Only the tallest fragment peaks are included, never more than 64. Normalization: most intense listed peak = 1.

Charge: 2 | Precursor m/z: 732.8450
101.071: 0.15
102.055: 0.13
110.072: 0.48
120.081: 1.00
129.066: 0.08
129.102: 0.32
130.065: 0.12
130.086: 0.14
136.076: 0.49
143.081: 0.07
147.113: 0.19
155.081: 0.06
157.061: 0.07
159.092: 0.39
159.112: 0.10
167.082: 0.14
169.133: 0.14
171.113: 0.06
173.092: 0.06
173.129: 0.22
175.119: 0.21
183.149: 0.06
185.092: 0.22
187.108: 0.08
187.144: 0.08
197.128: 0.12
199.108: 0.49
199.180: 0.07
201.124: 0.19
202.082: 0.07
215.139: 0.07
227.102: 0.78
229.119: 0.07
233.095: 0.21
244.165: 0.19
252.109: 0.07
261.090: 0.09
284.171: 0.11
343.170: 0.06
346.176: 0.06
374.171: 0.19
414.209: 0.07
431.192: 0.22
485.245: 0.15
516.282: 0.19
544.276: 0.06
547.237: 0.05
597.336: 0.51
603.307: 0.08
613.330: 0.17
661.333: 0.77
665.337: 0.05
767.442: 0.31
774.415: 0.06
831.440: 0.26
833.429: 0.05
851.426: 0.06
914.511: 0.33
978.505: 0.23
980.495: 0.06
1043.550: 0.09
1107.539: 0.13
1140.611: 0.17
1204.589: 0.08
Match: EMPEFGIPEM[Oxidation]LR - 0.99
Molecular formula: C64H101N15O20S2; Monoisotopic mass: 1463.6789 Da; Precursor error: -2.3 ppm; Precursor neutral mass: 1463.675 Da; Residues whose order the peaks leave open: E1-M2, P8-L11
Explained peaks:
101.071: 0.15 <?>
102.055: 0.13 <a1>
110.072: 0.48 <?>
120.081: 1.00 <F immonium>
129.066: 0.08 <?>
129.102: 0.32 <?>
130.065: 0.12 <?>
130.086: 0.14 <?>
136.076: 0.49 <?>
143.081: 0.07 <?>
147.113: 0.19 <?>
155.081: 0.06 <?>
157.061: 0.07 <?>
159.092: 0.39 <?>
159.112: 0.10 <?>
167.082: 0.14 <?>
169.133: 0.14 <?>
171.113: 0.06 <?>
173.092: 0.06 <?>
173.129: 0.22 <?>
175.119: 0.21 <y1>
183.149: 0.06 <?>
185.092: 0.22 <?>
187.108: 0.08 <?>
187.144: 0.08 <?>
197.128: 0.12 <?>
199.108: 0.49 <?>
199.180: 0.07 <?>
201.124: 0.19 <?>
202.082: 0.07 <?>
215.139: 0.07 <?>
227.102: 0.78 <?>
229.119: 0.07 <?>
233.095: 0.21 <a2>
244.165: 0.19 <?>
252.109: 0.07 <?>
261.090: 0.09 <b2>
284.171: 0.11 <?>
343.170: 0.06 <?>
346.176: 0.06 <?>
374.171: 0.19 <internal-PEF>
414.209: 0.07 <?>
431.192: 0.22 <internal-PEFG>
485.245: 0.15 <?>
516.282: 0.19 <?>
544.276: 0.06 <internal-PEFGI>
547.237: 0.05 <?>
597.336: 0.51 <y5-CH4SO>
603.307: 0.08 <?>
613.330: 0.17 <?>
661.333: 0.77 <y5>
665.337: 0.05 <?>
767.442: 0.31 <y7-CH4SO>
774.415: 0.06 <y6>
831.440: 0.26 <y7>
833.429: 0.05 <?>
851.426: 0.06 <?>
914.511: 0.33 <y8-CH4SO>
978.505: 0.23 <y8>
980.495: 0.06 <?>
1043.550: 0.09 <y9-CH4SO>
1107.539: 0.13 <y9>
1140.611: 0.17 <?>
1204.589: 0.08 <y10>

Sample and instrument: Sample: Drosophila melanogaster. Proteolytic enzyme: trypsin. Spectra were acquired by HCD fragmentation; the instrument was Q Exactive.